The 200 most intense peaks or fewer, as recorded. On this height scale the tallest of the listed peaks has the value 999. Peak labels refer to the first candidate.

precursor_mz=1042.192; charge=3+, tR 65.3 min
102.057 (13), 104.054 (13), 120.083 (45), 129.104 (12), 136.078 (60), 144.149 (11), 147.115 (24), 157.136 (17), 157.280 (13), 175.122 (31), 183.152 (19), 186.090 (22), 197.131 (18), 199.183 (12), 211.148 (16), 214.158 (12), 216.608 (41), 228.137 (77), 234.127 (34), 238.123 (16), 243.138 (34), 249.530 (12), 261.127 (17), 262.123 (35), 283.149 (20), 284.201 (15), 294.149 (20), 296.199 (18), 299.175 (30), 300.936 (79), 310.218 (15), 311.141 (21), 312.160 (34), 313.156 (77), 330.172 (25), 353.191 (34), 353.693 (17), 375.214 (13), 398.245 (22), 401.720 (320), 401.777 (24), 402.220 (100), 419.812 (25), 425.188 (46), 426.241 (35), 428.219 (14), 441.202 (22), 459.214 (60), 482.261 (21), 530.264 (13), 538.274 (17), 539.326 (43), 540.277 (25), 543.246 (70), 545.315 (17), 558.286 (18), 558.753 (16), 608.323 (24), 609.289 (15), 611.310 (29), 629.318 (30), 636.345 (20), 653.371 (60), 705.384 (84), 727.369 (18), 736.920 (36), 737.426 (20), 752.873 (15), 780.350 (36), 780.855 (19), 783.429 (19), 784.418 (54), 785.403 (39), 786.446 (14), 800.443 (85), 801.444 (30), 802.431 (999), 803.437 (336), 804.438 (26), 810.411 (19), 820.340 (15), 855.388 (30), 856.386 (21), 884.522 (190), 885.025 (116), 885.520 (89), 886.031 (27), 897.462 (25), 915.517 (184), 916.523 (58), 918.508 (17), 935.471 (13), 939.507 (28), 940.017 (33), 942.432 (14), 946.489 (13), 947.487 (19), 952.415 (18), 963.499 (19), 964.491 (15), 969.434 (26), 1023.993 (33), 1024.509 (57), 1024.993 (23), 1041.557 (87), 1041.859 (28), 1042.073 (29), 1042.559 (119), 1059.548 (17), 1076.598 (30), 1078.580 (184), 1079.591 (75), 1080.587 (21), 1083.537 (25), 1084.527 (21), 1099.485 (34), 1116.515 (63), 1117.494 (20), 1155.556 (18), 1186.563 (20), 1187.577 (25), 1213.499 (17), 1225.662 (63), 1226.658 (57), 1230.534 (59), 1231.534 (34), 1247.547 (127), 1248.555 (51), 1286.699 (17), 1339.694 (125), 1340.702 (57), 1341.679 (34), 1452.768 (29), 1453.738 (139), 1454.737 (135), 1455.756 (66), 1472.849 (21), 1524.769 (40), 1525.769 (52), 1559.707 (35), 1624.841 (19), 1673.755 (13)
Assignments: 102.06 = imm E; 104.05 = imm M; 120.08 = imm F; 136.08 = imm Y; 175.12 = y1; 183.15 = internal LP-28; 186.09 = internal NA; 211.15 = internal LP; 228.14 = b2; 234.13 = internal NF-28; 262.12 = internal NF; 283.15 = internal FY-28; 284.20 = internal GLI; 299.18 = b3; 311.14 = internal FY; 313.16 = internal PTN; 353.19 = y7^2; 353.69 = y7^2 isotope; 398.25 = internal GLIN; 401.72 = y8^2; 402.22 = y8^2 isotope; 425.19 = internal NFY; 426.24 = internal PSAGL; 428.22 = b4; 538.27 = internal INFY; 539.33 = internal PSAGLI; 543.25 = b5; 608.32 = y6; 705.38 = y7; 783.43 = y14^2; 785.40 = y8-17; 802.43 = y8; 803.44 = y8 isotope; 804.44 = y8 2nd isotope; 855.39 = b8; 856.39 = b8 isotope; 915.52 = y9; 916.52 = y9 isotope; 939.51 = y18^2; 952.42 = b9-17; 969.43 = b9; 1078.58 = y10; 1079.59 = y10 isotope; 1080.59 = y10 2nd isotope; 1099.49 = b10-17; 1116.52 = b10; 1225.66 = y11; 1226.66 = y11 isotope; 1230.53 = b11-17; 1231.53 = b11-17 isotope; 1247.55 = b11; 1248.56 = b11 isotope; 1339.69 = y12; 1340.70 = y12 isotope; 1452.77 = y13; 1559.71 = b15
Leading candidate: INAEDPTNNFMPSAGLINFYLPPGGYGVR
Certainty: very high
Modified residues: none; Molecular formula: C142H210N36O42S; Calculated monoisotopic mass: 3123.5124 Da; Matched intensity: 59%; Bonds covered: 18 of 28; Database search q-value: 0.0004
Apparently also in the isolation window: ESLEVAPAVAEYLTFDAEK, charge 2, m/z 1041.53; its peaks: 147.12 = y1; 330.17 = b3; 459.21 = b4; 558.29 = b5; 629.32 = b6; 1453.74 = y13; 1524.77 = y14

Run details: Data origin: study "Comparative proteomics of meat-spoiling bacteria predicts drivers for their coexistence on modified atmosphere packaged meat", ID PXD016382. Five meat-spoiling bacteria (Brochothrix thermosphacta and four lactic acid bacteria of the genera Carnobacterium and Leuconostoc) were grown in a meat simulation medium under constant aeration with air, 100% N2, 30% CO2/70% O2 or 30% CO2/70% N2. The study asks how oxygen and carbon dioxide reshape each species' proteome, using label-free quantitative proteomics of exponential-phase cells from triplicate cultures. Sample conditions: material: bacterial cells; medium: meat simulation medium; time: exponential growth phase. Enzyme: trypsin. Fragmentation by HCD; spectra measured on Q Exactive HF-X.